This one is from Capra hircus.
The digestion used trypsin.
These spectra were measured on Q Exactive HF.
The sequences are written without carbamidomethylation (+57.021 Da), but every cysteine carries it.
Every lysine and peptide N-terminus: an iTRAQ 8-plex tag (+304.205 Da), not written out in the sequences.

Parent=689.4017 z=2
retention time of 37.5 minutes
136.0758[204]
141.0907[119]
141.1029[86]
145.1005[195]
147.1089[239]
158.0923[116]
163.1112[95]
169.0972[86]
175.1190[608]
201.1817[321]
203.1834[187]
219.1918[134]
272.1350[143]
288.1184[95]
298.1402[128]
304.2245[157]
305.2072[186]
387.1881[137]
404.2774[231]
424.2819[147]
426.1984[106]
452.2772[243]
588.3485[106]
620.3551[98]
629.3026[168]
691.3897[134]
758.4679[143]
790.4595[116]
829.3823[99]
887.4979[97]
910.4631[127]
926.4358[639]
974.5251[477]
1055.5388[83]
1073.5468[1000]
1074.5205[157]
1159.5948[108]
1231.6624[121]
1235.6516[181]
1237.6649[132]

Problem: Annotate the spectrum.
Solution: {"y1": 175.1190, "y9": 974.5251, "b1": 404.2774, "y2-NH3": 272.1350, "int SEAV": 387.1881, "b4": 691.3897, "b5": 790.4595, "y1-NH3": 158.0923, "y5": 588.3485, "b3": 620.3551, "y8": 887.4979, "int SEA": 288.1184}

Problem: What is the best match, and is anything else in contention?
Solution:
* VSEAVVSINR (high)

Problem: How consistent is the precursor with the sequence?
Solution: Theoretical m/z 689.4038; mass error -3.0 ppm.